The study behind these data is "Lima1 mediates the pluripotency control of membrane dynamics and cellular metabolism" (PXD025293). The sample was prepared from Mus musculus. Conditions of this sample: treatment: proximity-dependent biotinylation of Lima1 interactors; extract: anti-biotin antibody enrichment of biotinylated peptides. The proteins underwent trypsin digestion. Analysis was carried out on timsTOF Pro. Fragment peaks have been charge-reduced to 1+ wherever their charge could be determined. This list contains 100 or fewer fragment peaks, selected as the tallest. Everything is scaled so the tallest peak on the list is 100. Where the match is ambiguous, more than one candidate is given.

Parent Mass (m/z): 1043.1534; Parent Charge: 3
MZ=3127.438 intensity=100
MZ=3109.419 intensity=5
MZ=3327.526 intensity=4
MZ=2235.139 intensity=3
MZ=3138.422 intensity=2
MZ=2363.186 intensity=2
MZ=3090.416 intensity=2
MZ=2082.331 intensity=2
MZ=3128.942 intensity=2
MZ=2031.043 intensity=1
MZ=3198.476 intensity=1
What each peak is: 2031.04: y21, 2235.14: y23, 2363.19: y24, 3127.44: p
Suggested sequence: ESC[Carbamidomethyl]DC[Carbamidomethyl]LQGFQLTHSLGGGTGSGM[Oxidation]GTLLISK
Match confidence: low